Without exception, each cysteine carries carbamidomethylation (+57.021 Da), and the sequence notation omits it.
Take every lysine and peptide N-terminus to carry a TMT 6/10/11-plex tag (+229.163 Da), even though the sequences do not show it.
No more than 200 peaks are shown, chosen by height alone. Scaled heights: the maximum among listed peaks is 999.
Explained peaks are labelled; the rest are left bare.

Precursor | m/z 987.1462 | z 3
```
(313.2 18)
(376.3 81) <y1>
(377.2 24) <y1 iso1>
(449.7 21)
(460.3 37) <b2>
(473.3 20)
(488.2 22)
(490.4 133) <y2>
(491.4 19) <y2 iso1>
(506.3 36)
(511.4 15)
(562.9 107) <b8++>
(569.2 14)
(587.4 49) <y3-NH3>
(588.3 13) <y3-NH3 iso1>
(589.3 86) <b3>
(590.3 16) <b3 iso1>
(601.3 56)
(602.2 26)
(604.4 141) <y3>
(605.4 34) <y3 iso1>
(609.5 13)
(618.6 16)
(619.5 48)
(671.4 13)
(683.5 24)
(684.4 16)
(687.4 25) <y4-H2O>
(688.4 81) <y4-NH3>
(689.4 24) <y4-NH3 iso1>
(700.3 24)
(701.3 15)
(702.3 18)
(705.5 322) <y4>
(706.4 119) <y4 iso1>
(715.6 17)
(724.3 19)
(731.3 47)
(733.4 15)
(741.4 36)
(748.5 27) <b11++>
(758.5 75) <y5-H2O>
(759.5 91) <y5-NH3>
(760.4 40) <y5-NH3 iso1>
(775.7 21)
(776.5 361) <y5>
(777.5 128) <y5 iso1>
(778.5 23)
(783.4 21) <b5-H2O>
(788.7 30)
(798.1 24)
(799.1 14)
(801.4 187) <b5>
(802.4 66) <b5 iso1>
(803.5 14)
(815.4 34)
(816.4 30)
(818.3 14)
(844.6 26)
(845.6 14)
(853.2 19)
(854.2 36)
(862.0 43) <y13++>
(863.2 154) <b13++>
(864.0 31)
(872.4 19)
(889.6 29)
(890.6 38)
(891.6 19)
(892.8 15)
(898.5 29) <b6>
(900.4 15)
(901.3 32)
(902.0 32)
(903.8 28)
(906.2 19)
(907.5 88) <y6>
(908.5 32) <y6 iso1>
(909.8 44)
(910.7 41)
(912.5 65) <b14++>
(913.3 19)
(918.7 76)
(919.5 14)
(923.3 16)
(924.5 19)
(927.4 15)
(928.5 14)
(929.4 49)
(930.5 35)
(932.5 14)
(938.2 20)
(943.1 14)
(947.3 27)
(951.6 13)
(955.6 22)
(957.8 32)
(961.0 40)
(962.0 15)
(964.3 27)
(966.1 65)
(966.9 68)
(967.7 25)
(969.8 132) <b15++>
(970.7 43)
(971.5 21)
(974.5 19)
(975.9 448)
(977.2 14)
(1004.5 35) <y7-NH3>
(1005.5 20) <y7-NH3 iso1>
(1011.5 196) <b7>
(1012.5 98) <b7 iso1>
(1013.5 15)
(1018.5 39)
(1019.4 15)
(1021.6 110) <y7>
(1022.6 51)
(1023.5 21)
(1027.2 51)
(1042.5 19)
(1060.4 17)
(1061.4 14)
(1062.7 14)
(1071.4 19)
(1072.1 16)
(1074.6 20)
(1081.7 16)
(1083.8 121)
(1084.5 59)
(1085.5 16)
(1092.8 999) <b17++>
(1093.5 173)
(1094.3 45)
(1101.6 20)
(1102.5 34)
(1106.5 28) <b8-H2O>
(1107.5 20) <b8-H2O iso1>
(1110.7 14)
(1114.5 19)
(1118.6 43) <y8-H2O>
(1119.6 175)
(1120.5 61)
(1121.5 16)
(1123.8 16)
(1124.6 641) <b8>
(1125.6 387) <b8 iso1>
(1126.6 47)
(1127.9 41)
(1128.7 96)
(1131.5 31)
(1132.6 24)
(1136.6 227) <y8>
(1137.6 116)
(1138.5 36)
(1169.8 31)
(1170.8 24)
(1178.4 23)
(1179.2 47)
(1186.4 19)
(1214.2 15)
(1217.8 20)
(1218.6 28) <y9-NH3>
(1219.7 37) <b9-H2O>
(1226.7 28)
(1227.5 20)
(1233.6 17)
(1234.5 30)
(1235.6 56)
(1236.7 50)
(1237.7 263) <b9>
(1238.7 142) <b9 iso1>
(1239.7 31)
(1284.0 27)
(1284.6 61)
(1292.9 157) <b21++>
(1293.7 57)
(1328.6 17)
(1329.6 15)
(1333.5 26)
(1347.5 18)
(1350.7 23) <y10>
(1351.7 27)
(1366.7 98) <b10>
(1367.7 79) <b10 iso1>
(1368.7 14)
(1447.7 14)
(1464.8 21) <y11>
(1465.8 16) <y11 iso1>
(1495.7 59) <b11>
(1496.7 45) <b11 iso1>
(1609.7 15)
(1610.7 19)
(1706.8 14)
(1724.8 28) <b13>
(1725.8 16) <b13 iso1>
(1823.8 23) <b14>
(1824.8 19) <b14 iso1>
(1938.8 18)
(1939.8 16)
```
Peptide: DDEPDPLILEENDVDNMATNNK
Match confidence: very strong
Next best: none close
Modified residues: only the fixed ones
Calculated monoisotopic mass: 2958.4170 Da
Error: -0.1 ppm
Share of listed intensity explained: 59%
Bonds covered: 19 of 21
Species: Homo sapiens

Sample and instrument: In terms of species, the sample is from Homo sapiens. Conditions of this sample: fraction: 2. The protein sample was treated with trypsin for digestion. Run on Orbitrap Fusion Lumos, fragmented with CID. Fragment m/z values are accurate only to about 0.5.